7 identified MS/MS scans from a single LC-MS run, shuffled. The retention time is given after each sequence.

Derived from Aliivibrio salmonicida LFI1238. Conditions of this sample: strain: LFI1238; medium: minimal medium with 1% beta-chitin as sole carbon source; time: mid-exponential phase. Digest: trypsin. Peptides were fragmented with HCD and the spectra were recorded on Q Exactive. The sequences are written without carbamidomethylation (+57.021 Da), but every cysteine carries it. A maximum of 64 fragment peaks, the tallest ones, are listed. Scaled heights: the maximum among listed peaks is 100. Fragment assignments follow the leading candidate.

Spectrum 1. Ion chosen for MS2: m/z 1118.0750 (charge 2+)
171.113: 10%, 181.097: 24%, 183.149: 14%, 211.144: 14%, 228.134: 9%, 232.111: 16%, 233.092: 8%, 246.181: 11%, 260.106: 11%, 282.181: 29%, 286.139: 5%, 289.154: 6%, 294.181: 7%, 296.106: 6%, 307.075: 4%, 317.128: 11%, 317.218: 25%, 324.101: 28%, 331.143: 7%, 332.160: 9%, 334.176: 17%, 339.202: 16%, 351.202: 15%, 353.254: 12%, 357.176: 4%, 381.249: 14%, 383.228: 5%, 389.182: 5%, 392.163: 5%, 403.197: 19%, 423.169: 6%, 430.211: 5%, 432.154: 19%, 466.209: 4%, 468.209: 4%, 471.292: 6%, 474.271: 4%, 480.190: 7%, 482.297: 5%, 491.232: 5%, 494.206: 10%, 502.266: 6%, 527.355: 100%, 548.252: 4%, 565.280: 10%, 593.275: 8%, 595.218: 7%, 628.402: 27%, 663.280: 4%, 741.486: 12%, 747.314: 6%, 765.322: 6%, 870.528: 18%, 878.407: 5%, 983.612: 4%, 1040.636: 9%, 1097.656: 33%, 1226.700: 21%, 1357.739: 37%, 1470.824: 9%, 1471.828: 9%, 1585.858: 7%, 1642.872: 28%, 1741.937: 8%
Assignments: y2 +VK = 246.181 | y3 +A = 317.218 | y5 +PI = 527.355 | y6 +T = 628.402 | y7 +L = 741.486 | y8 +E = 870.528 | y9 +I = 983.612 | y10 +G = 1040.636 | y11 +G = 1097.656 | y12 +E = 1226.700 | y13 +M = 1357.739 | y14 +I = 1470.824 | y15 +D = 1585.858 | y16 +G = 1642.872 | y17 +V = 1741.937 | b2 +GI = 171.113 | b3 +Y = 334.176 | b4 +C = 494.206 | b5 +V = 593.275 | b7 +GD = 765.322 | b8 +I = 878.407 | b7-H2O = 747.314 | a4 = 466.209 | a5 = 565.280 | internal PI-CO = 183.149 | internal PI = 211.144 | internal GGI = 228.134 | internal CV-CO = 232.111 | internal CV = 260.106 | internal PIA = 282.181 | internal GDI = 286.139 | internal YC-CO = 296.106 | internal CVG = 317.128 | internal YC = 324.101 | internal EGGI = 357.176 | internal PIAV = 381.249 | internal TPIA = 383.228 | internal YCV = 423.169 | internal CVGD = 432.154 | internal YCVG = 480.190 | y14 13C = 1471.828
Interpretation: GIYCVGDIMEGGIELTPIAVK
Estimated confidence: very strong, 99%
Recorded at 59.2 min

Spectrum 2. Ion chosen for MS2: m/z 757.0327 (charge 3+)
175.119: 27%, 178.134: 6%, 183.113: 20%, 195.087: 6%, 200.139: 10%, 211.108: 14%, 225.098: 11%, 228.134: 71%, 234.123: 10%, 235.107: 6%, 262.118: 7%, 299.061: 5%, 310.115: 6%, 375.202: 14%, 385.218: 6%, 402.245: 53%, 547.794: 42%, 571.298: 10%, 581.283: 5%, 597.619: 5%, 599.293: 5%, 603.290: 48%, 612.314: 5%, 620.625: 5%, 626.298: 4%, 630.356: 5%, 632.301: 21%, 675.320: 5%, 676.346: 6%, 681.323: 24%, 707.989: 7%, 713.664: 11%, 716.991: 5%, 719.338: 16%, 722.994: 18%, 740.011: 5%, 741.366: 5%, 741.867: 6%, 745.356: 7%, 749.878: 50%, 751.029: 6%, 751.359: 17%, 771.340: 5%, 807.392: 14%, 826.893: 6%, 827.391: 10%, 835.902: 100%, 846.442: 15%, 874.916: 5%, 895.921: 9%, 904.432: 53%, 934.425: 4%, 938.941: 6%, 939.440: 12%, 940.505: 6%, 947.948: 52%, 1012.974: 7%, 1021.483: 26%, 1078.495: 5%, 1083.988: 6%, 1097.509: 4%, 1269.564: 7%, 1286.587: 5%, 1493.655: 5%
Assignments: y1 +R = 175.119 | y3 +NL = 402.245 | y5 +ID = 630.356 | y9++ = 547.794 | y10++ +E = 612.314 | y11++ +Q = 676.346 | y12++ +F = 749.878 | y13++ +D = 807.392 | y14++ +G = 835.902 | y15++ +H = 904.432 | y16++ +S = 947.948 | y16+++ = 632.301 | y17++ +F = 1021.483 | y17+++ = 681.323 | y18++ +N = 1078.495 | y18+++ = 719.338 | b2 +LN = 228.134 | b3 +F = 375.202 | b5 +SH = 599.293 | b7 +GD = 771.340 | b16++ = 934.425 | y3-NH3 = 385.218 | y12-NH3++ = 741.366 | y14-H2O++ = 826.893 | y14-NH3++ = 827.391 | y15-NH3++ = 895.921 | y16-H2O++ = 938.941 | y16-NH3++ = 939.440 | y17-NH3++ = 1012.974 | b2-NH3 = 211.108 | b5-H2O = 581.283 | a2 = 200.139 | a5 = 571.298 | parent-H2O+++ = 751.029 | parent-NH3+++ = 751.359 | internal HG = 195.087 | internal SH = 225.098 | internal NF-CO = 234.123 | internal FS = 235.107 | internal NF = 262.118 | internal HGD = 310.115 | y12-NH3++ 13C = 741.867
Interpretation: LNFSHGDFQEHGNRIDNLR
Estimated confidence: very strong, 99%
Recorded at 20.7 min

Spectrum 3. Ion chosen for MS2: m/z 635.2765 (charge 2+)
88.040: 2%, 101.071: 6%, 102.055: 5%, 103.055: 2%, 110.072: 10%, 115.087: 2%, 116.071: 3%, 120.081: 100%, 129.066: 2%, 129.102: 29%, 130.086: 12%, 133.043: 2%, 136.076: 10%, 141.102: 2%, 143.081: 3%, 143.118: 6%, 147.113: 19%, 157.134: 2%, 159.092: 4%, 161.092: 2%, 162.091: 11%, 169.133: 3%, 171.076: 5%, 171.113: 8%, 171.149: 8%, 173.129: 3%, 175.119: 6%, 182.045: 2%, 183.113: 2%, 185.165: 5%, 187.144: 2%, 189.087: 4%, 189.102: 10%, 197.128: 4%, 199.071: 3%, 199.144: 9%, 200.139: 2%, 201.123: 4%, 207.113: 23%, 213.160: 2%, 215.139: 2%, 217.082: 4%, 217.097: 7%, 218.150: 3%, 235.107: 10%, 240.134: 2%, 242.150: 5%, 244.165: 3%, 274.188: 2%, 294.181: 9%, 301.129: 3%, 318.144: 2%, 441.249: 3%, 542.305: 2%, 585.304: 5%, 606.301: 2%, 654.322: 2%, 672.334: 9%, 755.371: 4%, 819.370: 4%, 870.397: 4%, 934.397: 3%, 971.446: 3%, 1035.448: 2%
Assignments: y1 +K = 147.113 | y2 +F = 294.181 | y3 +F = 441.249 | y5 +GS = 585.304 | y6 +S = 672.334 | y7 +M[Oxidation] = 819.370 | y8 +D = 934.397 | y9 +T = 1035.448 | b2 +FS = 235.107 | y1-H2O = 129.102 | y1-NH3 = 130.086 | y6-H2O = 654.322 | y7-CH4SO = 755.371 | y8-CH4SO = 870.397 | y9-CH4SO = 971.446 | b2-H2O = 217.097 | b3-H2O = 318.144 | a2 = 207.113 | internal ST-CO = 161.092 | internal ST-H2O = 171.076 | internal ST = 189.087 | internal TD-H2O = 199.071 | internal TD = 217.082 | immonium D = 88.040 | immonium F = 120.081
Interpretation: FSTDM[Oxidation]SGSFFK
Estimated confidence: very strong, 99%
Recorded at 30.3 min

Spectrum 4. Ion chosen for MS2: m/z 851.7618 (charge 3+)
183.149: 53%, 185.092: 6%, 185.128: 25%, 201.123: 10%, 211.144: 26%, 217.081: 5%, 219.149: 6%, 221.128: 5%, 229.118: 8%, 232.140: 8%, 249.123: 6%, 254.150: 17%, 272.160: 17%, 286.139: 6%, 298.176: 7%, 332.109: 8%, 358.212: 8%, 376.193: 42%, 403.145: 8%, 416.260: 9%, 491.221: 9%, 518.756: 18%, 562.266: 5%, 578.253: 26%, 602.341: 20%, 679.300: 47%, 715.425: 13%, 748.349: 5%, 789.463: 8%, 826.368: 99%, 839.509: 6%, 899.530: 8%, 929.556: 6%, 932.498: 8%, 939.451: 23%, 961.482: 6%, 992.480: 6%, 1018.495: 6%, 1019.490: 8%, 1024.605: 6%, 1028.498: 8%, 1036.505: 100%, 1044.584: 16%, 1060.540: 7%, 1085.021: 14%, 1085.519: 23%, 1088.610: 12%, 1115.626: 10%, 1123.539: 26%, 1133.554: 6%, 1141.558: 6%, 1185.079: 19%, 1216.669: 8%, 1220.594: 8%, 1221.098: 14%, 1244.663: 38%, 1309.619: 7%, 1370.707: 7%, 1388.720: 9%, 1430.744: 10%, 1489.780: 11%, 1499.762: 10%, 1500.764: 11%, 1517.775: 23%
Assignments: y3 +NSR = 376.193 | y4 +D = 491.221 | y5 +S = 578.253 | y6 +T = 679.300 | y7 +F = 826.368 | y8 +I = 939.451 | y9 +P = 1036.505 | y9++ = 518.756 | y10 +S = 1123.539 | y11 +W = 1309.619 | y16++ = 992.480 | y18++ +NA = 1085.021 | y19++ +L = 1141.558 | y20++ +S = 1185.079 | y21++ +A = 1220.594 | b2 +IA = 185.128 | b3 +S = 272.160 | b8 = 839.509 | b10 +FE = 1115.626 | b11 +E = 1244.663 | b12 +W = 1430.744 | b13 +S = 1517.775 | y9-H2O = 1018.495 | b3-H2O = 254.150 | b13-H2O = 1499.762 | a11 = 1216.669 | a13 = 1489.780 | internal PI-CO = 183.149 | internal SP = 185.092 | internal SL = 201.123 | internal PI = 211.144 | internal FT-CO = 221.128 | internal FT = 249.123 | internal SPI = 298.176 | internal PIF = 358.212 | internal RFEE = 562.266 | y9-H2O 13C = 1019.490 | y18++ 13C = 1085.519 | y21++ 13C = 1221.098 | b13-H2O 13C = 1500.764
Interpretation: IASLNAIRFEEWSPIFTSDNSR
Estimated confidence: very strong, 99%
Recorded at 51.3 min

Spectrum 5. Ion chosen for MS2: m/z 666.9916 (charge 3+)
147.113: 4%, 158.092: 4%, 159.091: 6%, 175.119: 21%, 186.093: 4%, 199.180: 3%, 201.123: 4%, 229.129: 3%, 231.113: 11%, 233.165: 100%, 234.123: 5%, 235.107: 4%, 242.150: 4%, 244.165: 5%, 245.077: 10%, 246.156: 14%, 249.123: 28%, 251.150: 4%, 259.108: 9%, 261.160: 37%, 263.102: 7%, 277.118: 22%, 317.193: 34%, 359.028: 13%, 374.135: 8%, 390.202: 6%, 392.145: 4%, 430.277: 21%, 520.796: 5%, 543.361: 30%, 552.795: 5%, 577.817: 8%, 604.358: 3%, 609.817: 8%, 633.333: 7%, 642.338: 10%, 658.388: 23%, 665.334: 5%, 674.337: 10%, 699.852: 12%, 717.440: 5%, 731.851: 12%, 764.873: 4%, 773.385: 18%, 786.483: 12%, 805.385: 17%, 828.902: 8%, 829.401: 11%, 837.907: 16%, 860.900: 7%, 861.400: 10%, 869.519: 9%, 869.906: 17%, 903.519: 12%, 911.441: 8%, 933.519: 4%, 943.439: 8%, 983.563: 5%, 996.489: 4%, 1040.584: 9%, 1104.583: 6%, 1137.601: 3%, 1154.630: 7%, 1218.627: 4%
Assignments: y1 +R = 175.119 | y2 +A = 246.156 | y3 +A = 317.193 | y4 +L = 430.277 | y5 +L = 543.361 | y6 +D = 658.388 | y7 +K = 786.483 | y8 +M[Oxidation] = 933.519 | y10 +GN = 1104.583 | y10++ = 552.795 | y11 +N = 1218.627 | y11++ = 609.817 | y12++ +E = 674.337 | y13++ +D = 731.851 | y14++ +F = 805.385 | y15++ +E = 869.906 | y16++ +F = 943.439 | b2 +IF = 261.160 | b3 +E = 390.202 | y1-NH3 = 158.092 | y2-NH3 = 229.129 | y8-CH4SO = 869.519 | y9-CH4SO = 983.563 | y10-CH4SO = 1040.584 | y10-CH4SO++ = 520.796 | y11-CH4SO = 1154.630 | y11-CH4SO++ = 577.817 | y12-CH4SO++ = 642.338 | y12-H2O++ = 665.334 | y13-CH4SO++ = 699.852 | y14-CH4SO++ = 773.385 | y15-CH4SO++ = 837.907 | y15-H2O++ = 860.900 | y15-NH3++ = 861.400 | y16-CH4SO++ = 911.441 | a2 = 233.165 | internal FD-CO = 235.107 | internal DE = 245.077 | internal FE-CO = 249.123 | internal FE-H2O = 259.108 | internal FD = 263.102 | internal FE = 277.118 | internal EFD-H2O = 374.135 | internal EFD = 392.145
Interpretation: IFEFDENGNM[Oxidation]KDLLAAR
Estimated confidence: very strong, 99%
Probably mixed in: IQAHFVDQGVWIRPFGK, 3+, precursor 666.69. Ions: y1 = 147.113 | b2 = 242.150 | y5 = 604.358 | y6 = 717.440 | y7 = 903.519 | b9 = 996.489
Recorded at 36.0 min

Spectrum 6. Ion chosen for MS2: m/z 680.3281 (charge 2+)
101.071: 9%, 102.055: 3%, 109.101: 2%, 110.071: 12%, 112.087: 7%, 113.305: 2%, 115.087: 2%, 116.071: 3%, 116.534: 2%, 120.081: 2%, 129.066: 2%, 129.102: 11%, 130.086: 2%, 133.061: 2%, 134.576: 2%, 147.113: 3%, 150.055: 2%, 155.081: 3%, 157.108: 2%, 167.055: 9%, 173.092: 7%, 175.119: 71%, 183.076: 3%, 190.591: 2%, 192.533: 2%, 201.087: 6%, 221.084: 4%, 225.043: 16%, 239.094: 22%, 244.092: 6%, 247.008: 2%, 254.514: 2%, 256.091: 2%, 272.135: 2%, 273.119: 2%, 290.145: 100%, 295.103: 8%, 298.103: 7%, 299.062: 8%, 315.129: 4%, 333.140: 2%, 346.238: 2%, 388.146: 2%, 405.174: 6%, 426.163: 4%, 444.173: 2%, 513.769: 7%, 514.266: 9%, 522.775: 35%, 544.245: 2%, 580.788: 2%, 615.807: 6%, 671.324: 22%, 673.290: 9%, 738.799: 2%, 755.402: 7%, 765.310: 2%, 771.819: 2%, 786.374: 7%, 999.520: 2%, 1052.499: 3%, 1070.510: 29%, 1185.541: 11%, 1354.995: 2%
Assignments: y1 +R = 175.119 | y2 +D = 290.145 | y3 +D = 405.174 | y8++ = 522.775 | y10++ +AD = 615.807 | b2 +EA = 201.087 | b4 +DQ = 444.173 | b9 = 1070.510 | b10 +D = 1185.541 | y1-H2O = 157.108 | y2-H2O = 272.135 | y2-NH3 = 273.119 | y3-NH3 = 388.146 | y4-NH3 = 544.245 | y5-NH3 = 673.290 | y6-NH3 = 786.374 | y8-H2O++ = 513.769 | y8-NH3++ = 514.266 | b2-H2O = 183.076 | b3-H2O = 298.103 | b4-H2O = 426.163 | b9-H2O = 1052.499 | a1 = 102.055 | a2 = 173.092 | parent-H2O++ = 671.324 | internal DQ = 244.092 | internal ADQ = 315.129 | immonium Q = 101.071 | immonium R-NH3 = 112.087
Interpretation: EADQLLERDDR
Estimated confidence: very strong, 99%
Recorded at 15.9 min

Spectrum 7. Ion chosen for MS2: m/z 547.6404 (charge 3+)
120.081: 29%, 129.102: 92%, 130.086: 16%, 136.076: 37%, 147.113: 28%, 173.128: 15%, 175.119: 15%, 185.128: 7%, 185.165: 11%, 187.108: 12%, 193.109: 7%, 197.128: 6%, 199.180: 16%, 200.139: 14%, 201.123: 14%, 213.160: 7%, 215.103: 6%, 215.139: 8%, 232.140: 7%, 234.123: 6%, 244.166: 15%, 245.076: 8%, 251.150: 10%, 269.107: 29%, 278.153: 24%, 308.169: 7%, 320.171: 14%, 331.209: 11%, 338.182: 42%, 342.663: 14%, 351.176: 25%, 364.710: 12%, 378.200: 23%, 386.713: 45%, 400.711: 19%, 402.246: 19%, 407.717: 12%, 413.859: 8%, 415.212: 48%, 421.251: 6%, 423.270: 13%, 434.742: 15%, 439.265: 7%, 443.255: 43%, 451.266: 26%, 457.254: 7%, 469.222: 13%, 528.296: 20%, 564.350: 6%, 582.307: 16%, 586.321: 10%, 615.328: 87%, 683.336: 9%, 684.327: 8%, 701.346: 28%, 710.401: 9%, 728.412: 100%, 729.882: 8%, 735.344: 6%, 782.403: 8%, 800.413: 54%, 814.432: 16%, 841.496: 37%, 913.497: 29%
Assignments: y1 +K = 147.113 | y2 +M = 278.153 | y3 +H = 415.212 | y4 +L = 528.296 | y5 +S = 615.328 | y5++ = 308.169 | y6 +L = 728.412 | y6++ = 364.710 | y7 +L = 841.496 | y7++ = 421.251 | b2 +KA = 200.139 | b5 +KEE = 586.321 | b6 +D = 701.346 | b6++ = 351.176 | b7 +V = 800.413 | b7++ = 400.711 | b8 +L = 913.497 | b8++ = 457.254 | y1-H2O = 129.102 | y1-NH3 = 130.086 | y6-H2O = 710.401 | b4-H2O = 439.265 | b6-H2O = 683.336 | b6-NH3++ = 342.663 | b7-H2O = 782.403 | internal LS-CO = 173.128 | internal VL-CO = 185.165 | internal DV-CO = 187.108 | internal LS = 201.123 | internal VL = 213.160 | internal DV = 215.103 | internal ED = 245.076 | internal LH = 251.150 | internal HM = 269.107 | internal SLH-H2O = 320.171 | internal SLH = 338.182 | internal LSLH = 451.266 | internal SLHM = 469.222
Interpretation: KAKEEDVLLSLHMK
Estimated confidence: very strong, 99%
Recorded at 21.2 min